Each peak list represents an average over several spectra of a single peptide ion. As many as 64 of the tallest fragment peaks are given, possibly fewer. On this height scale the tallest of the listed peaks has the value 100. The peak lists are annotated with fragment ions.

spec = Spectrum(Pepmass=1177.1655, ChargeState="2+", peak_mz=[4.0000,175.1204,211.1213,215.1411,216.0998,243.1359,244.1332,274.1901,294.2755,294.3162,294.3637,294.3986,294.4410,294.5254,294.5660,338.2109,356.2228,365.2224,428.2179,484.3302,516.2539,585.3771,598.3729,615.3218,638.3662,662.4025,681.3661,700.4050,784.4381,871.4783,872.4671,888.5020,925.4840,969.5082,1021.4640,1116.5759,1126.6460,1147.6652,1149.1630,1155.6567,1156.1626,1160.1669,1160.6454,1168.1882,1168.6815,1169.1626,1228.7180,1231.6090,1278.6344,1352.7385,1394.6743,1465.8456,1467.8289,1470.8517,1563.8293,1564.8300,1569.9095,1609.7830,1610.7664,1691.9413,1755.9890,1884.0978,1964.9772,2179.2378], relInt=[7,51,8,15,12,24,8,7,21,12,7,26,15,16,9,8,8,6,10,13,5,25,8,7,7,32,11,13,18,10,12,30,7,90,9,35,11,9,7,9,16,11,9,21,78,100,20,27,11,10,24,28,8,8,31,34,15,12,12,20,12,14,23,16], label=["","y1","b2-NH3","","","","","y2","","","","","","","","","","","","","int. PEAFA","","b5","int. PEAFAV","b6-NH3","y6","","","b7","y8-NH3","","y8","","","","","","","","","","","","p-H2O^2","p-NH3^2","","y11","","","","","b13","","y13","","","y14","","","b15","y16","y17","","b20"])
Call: ARLEKGEVLENLIPEAFAVVR, probability 99%
Calculated monoisotopic mass: 2352.3165 Da; Share of listed intensity explained: 35%; Bond coverage: 9 of 20; Protein match: Protein translocase subunit SecA (secA, P10408); Protein positions: 52-72; Species: Escherichia coli; Order taken from the database: A1-E4, G6-E7, L9-E10, N11-I13, P14-E15, A16-V19

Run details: The biological source of the sample is Escherichia coli. Which fragmentation method? HCD.